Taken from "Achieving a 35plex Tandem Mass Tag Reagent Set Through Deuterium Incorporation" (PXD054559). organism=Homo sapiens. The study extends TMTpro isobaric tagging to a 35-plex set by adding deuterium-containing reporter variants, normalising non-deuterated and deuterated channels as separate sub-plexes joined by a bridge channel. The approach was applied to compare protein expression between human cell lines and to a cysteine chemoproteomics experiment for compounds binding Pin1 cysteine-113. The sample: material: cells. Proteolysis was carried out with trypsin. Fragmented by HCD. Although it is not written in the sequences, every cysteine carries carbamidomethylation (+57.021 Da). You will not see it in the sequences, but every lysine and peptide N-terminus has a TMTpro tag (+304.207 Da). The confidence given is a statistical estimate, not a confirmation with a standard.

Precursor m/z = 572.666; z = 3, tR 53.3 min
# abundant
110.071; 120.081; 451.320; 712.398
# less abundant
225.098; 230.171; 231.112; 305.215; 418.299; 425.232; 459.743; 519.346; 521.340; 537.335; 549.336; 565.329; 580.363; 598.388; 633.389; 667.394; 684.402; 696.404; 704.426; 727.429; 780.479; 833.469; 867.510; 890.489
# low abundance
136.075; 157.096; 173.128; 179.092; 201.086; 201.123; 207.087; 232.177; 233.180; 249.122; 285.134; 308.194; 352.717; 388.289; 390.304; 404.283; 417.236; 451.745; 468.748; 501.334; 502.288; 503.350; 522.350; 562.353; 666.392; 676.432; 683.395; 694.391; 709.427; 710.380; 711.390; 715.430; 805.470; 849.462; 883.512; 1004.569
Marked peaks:
- 120.08: Imm-F
- 305.22: cleaved tag
- 390.30: a1
- 418.30: b1
- 451.32: y1
- 501.33: b2-H2O
- 519.35: b2
- 598.39: y2
- 633.39: b3
- 676.43: a4
- 704.43: b4
- 709.43: y3-H2O
- 727.43: y3
- 805.47: a5
- 833.47: b5
- 883.51: y5
- 890.49: b6
Best match: LTNAEGVEFK
Match confidence: 0.99
Next best: n/a
Molecular formula: C65[13C]14H128N14[15N]4O23
Share of listed intensity explained: 37%
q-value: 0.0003
From protein: Signal recognition particle subunit SRP72 (SRP72, O76094)
Protein positions: 288-297
Protein's organism: Homo sapiens
Measured neutral mass: 1714.976 Da
Order not fixed by the main ion series: none